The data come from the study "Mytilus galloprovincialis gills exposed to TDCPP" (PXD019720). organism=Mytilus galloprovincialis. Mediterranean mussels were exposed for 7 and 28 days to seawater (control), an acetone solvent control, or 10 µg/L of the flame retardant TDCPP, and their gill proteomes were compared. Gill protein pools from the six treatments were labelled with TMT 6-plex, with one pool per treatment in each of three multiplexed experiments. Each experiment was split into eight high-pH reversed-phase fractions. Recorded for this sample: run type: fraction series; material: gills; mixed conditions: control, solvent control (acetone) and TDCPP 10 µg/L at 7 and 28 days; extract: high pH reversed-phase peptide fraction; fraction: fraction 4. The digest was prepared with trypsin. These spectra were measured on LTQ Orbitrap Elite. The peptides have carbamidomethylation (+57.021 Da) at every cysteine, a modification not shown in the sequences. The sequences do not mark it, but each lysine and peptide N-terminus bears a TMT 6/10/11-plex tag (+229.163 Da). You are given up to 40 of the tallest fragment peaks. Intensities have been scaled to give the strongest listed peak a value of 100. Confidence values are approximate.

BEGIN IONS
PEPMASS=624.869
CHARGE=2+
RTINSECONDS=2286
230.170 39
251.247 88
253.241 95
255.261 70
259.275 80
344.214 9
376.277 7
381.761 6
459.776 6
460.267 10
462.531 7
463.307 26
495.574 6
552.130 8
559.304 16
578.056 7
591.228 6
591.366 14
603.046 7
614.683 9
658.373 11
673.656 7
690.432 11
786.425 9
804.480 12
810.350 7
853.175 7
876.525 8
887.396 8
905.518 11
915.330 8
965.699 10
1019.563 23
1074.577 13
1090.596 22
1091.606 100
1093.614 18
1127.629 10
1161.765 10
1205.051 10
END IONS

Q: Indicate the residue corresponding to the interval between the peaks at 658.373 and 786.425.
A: Delta = 128.052; match: glutamine (Q) (residue mass 128.059).

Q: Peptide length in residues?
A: The peptide has 7 residues.

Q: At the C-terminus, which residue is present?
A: Lysine, symbol K.

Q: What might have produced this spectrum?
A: NTNVQSK
ID confidence: confident

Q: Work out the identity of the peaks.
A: 376.277 = y(1) +K; 463.307 = y(2) +S; 591.366 = y(3) +Q; 690.432 = y(4) +V; 804.480 = y(5) +N; 905.518 = y(6) +T; 344.214 = b(1) +N; 559.304 = b(3) +TN; 658.373 = b(4) +V; 786.425 = b(5) +Q; 230.170 = intact tag

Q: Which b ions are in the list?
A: b1, b3, b4 and b5.

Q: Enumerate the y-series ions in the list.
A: y1, y2, y3, y4, y5 and y6.

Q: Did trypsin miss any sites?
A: No, none.